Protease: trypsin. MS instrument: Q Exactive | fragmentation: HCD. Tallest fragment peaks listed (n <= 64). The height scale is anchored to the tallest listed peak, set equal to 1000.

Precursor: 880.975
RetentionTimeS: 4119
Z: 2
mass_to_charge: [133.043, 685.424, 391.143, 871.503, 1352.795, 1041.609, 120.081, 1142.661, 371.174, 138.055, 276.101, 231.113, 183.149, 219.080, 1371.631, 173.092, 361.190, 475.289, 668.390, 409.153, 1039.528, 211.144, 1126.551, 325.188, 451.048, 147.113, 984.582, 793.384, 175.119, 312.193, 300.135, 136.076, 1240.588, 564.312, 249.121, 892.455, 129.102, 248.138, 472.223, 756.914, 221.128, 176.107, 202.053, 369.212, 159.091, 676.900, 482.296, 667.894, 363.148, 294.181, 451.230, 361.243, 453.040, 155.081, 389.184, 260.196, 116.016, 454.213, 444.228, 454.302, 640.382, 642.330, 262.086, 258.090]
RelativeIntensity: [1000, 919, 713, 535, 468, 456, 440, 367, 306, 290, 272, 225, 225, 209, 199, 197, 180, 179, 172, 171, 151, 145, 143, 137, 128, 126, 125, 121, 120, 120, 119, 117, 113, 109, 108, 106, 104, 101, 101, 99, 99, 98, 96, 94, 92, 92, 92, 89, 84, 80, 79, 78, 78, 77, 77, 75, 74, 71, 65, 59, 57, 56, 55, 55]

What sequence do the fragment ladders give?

Precursor m/z 880.975 at 2+ works out to 1759.935 Da neutral mass.

We read the y series from the C-terminus, starting from water plus a proton (19.018):
y1 147.113: +128.095 = K
y2 260.196: +113.083 = L/I
y3 361.243: +101.047 = T
y4 475.289: +114.046 = N
y6 685.424: +210.135 = a gap that fits L/I + P (order open)
y7 871.503: +186.079 = W
y8 984.582: +113.079 = L/I
y9 1041.609: +57.027 = G
y10 1142.661: +101.052 = T
y12 1352.795: +210.134 = a gap that fits L/I + P (order open)
Beyond the last y ion, up to the whole peptide (MH+): 408.15 = a gap (residues unknown)

b ions in order from the N-terminus, measured from a proton (1.007):
b2 249.121: +248.114 = a gap that fits F + T (order open)
b3 409.153: +160.032 = C(+57.02)

What the steps support is <248.114>C(cam)<210.134>TGLW<210.135>NTLK; they leave the rest open. I and L are not distinguished.

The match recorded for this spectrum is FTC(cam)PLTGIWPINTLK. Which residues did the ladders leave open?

248.114 = FT (calculated 248.116)
210.134 = PL (calculated 210.137)
210.135 = PI (calculated 210.137)
Calculated mass 1759.933 Da; observed 1759.935 Da.

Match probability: 99%
Labelled peaks:
147.113 y1 +K
260.196 y2 +L
361.243 y3 +T
475.289 y4 +N
685.424 y6 +PI
871.503 y7 +W
984.582 y8 +I
1041.609 y9 +G
1142.661 y10 +T
1352.795 y12 +PL
676.900 y12 2+
756.914 y13 2+ +C(cam)
249.121 b2 +FT
409.153 b3 +C(cam)
129.102 y1-H2O
668.390 y6-NH3
667.894 y12-H2O 2+
231.113 b2-H2O
391.143 b3-H2O
221.128 a2
183.149 int PL-CO
211.144 int PL
258.090 int C(cam)P
262.086 int TC(cam)
294.181 int PLT-H2O
312.193 int PLT
325.188 int PIN
369.212 int PLTG
371.174 int C(cam)PL
472.223 int TC(cam)PL
482.296 int PLTGI
120.081 immonium F
133.043 immonium C(cam)
159.091 immonium W